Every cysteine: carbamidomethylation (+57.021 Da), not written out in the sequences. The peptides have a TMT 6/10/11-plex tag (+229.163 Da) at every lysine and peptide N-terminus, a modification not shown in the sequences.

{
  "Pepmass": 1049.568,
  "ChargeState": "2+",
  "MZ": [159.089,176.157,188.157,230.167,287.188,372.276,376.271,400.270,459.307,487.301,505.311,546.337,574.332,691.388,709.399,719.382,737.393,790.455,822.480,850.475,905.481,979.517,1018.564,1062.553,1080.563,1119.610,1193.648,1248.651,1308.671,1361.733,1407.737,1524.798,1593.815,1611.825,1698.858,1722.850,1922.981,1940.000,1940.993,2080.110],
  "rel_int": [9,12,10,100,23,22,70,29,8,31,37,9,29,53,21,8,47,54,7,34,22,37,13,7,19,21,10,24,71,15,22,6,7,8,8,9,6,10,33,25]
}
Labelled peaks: 230.167 is whole tag; 1308.671 is b10; 376.271 is y1; 790.455 is y4; 691.388 is y3; 737.393 is b5; 505.311 is y2; 979.517 is b7; 850.475 is b6; 487.301 is b3; 574.332 is b4; 400.270 is b2; 1248.651 is y8; 287.188 is b1; 372.276 is a2; 1407.737 is b11; 905.481 is y5; 709.399 is a5; 1119.610 is y7; 1080.563 is b8; 1361.733 is y9; 1018.564 is y6; 1193.648 is b9; 546.337 is a4; 159.089 is W immonium; 1722.850 is b13; 1611.825 is y11; 719.382 is b5-H2O; 1698.858 is y12; 459.307 is a3; 1062.553 is b8-H2O; 1593.815 is b12; 822.480 is a6; 1524.798 is y10
Possible peptides:
* GLSSYIETLDVWEK 0.99
Elemental formula: C91[13C]8H154N18[15N]2O29 | Calculated monoisotopic mass: 2097.1400 Da | Intensity explained: 90% | Bond coverage: 13 of 13 | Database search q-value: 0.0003 | Observed mass: 2097.121 Da | Residues the ladder does not order: none

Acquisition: Derived from Nematostella vectensis. Conditions of this sample: material: decellularized mesoglea (extracellular matrix). Proteolytic enzyme: trypsin. Measured on Q Exactive.